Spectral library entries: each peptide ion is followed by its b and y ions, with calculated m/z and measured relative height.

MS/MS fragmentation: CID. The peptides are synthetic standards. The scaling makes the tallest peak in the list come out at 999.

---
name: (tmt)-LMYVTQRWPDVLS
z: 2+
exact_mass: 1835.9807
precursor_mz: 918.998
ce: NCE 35
x: [343.254,474.295,530.282,561.321,637.358,654.360,702.887,716.361,736.427,760.400,809.934,837.474,866.476,872.462,965.533,1000.521,1101.569,1121.634,1200.637,1307.713,1363.700,1494.741]
int: [60,80,10,60,80,60,20,30,80,999,320,50,539,40,30,20,80,40,60,40,70,70]
ion: ["b1","b2","y5","b7^2+","b3","b8^2+","b9^2+","y6","b4","b10^2+","b11^2+","b5","b12^2+","y7","b6","y8","y9","b7","y10","b8","y11","y12"]

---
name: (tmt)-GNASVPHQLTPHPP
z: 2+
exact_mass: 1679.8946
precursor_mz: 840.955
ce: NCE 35
x: [350.182,401.235,447.235,472.272,510.775,548.283,559.304,567.317,617.841,658.372,661.367,666.367,734.897,755.425,783.423,789.425,892.484,1020.542,1023.537,1122.605,1133.626,1209.637,1234.674,1280.675,1468.786]
int: [40,10,80,20,100,30,120,70,200,350,20,30,999,20,130,30,60,70,230,10,100,30,180,10,120]
ion: ["y3","b2","y4","b3","b8^2+","y5","b4","b9^2+","b10^2+","b5","y6","b11^2+","b12^2+","b6","b13^2+","y7","b7","b8","y9","y10","b9","y11","b10","y12","b12"]

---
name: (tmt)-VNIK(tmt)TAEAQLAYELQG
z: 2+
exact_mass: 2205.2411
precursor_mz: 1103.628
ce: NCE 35
x: [329.239,556.366,643.398,680.325,707.427,763.969,793.409,799.488,825.949,881.019,882.491,913.624,921.468,939.512,945.540,992.505,1002.083,1014.671,1066.112,1085.708,1192.584,1214.751,1285.788,1413.847,1526.931,1597.968,1650.890,1761.031,1878.017]
int: [20,60,70,20,250,370,40,679,90,509,10,140,50,50,999,300,719,100,949,609,20,80,50,70,80,50,30,50,20]
ion: ["b1","b3","b8^2+","y6","b9^2+","b10^2+","y7","b11^2+","y13^2+","b12^2+","y14^2+","b4","y8","y15^2+","b13^2+","y9","b14^2+","b5","b15^2+","b6","y11","b7","b8","b9","b10","b11","y13","b12","y15"]

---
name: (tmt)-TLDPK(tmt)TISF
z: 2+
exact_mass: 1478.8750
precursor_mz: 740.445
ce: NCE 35
x: [331.218,444.302,461.284,507.323,557.847,559.329,575.339,614.389,657.905,824.508,921.561,1013.640,1036.588,1114.687,1149.672]
int: [40,80,20,70,230,999,60,140,629,10,929,20,60,10,40]
ion: ["b1","b2","y6^2+","b5^2+","b6^2+","b3","y8^2+","b7^2+","b8^2+","y5","y6","b5","y7","b6","y8"]

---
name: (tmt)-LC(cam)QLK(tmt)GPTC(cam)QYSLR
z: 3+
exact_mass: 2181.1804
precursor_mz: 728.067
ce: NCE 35
x: [288.203,343.254,375.235,503.285,538.298,551.346,579.857,628.383,631.344,666.357,678.907,719.887,744.428,758.923,776.429,822.952,826.388,840.459,904.484,920.474,927.435,948.000,1004.542,1024.488,1081.510,1101.685,1158.707,1438.767]
int: [20,163,41,122,122,999,449,41,224,82,163,204,184,224,224,489,102,184,367,775,61,591,530,204,510,61,20,41]
ion: ["y2","b1","y3","b2","y4","b5^2+","b6^2+","b7^2+","b3","y5","b8^2+","y10^2+","b4","b9^2+","y11^2+","b10^2+","y6","y12^2+","b11^2+","y13^2+","y7","b12^2+","b13^2+","y8","y9","b5","b6","y10"]

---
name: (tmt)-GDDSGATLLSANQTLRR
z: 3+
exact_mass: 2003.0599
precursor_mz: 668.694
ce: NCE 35
x: [273.180,287.192,331.220,337.209,394.230,402.219,429.749,444.304,517.246,529.807,545.352,586.349,604.278,636.873,661.299,673.410,700.902,732.336,744.418,787.453,801.932,833.384,858.490,859.445,915.481,945.522,946.468,1058.607,1059.552,1146.584,1217.621,1331.664]
int: [10,30,30,30,90,220,70,20,719,70,60,90,110,130,110,20,80,280,999,50,330,410,40,100,709,90,330,30,100,30,20,30]
ion: ["y4^2+","b1","y2","y5^2+","y6^2+","b2","y7^2+","y3","b3","y9^2+","y4","y10^2+","b4","y11^2+","b5","y5","y13^2+","b6","y14^2+","y6","y15^2+","b7","y7","y16^2+","b16^2+","y8","b8","y9","b9","b10","b11","b12"]

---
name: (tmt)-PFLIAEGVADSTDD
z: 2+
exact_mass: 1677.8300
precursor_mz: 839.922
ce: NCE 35
x: [350.119,437.151,474.291,552.178,587.375,623.216,700.460,722.284,771.497,779.305,900.539,908.348,957.561,979.385,1056.629,1092.469,1127.666,1205.553,1242.693,1329.725]
int: [32,111,111,190,238,650,999,111,491,380,396,222,111,777,999,111,349,79,174,63]
ion: ["y3","y4","b2","y5","b3","y6","b4","y7","b5","y8","b6","y9","b7","y10","b8","y11","b9","y12","b10","b11"]

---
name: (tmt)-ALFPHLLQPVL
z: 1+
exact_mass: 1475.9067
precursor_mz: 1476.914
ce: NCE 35
x: [414.291,561.360,658.413,795.471,819.509,908.556,916.561,1021.640,1063.630,1149.698,1176.714,1246.751,1345.819]
int: [10,160,10,170,10,280,130,360,30,999,30,20,260]
ion: ["b2","b3","b4","b5","y7","b6","y8","b7","y9","b8","y10","b9","b10"]

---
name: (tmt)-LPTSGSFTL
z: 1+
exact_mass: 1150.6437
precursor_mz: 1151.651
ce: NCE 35
x: [343.254,440.307,524.271,541.355,611.304,628.387,685.408,712.351,772.440,809.404,919.509,1020.556]
int: [110,20,10,140,40,100,100,10,280,999,450,549]
ion: ["b1","b2","y5","b3","y6","b4","b5","y7","b6","y8","b7","b8"]